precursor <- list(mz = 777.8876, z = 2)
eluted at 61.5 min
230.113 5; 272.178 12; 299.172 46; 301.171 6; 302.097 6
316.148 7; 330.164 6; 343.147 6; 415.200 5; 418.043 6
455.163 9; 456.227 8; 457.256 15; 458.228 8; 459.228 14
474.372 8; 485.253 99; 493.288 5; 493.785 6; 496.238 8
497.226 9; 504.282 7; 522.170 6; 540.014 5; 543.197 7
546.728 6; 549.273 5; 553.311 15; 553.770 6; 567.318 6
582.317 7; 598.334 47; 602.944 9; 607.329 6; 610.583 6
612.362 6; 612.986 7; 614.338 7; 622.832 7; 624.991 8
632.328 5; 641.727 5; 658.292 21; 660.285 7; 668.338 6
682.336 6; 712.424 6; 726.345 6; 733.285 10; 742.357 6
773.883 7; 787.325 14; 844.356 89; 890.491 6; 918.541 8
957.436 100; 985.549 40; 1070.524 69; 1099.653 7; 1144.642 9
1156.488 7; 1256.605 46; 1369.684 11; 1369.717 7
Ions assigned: 299.17 b3 | 457.26 a4 | 485.25 b4 | 598.33 b5 | 658.29 y5 | 787.33 y6 | 844.36 y7 | 957.44 y8 | 1070.52 y9 | 1256.61 y10 | 1369.68 y11
First choice: (+57.02)-GALWILGEYC(+57.02)STK [0.75] or anything else [0.25]

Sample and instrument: The sample was prepared from Homo sapiens. Sample conditions: strain: FreeStyle 293-F; material: cells; treatment: vehicle (DMSO); time: 10 min. Protein cleavage by trypsin.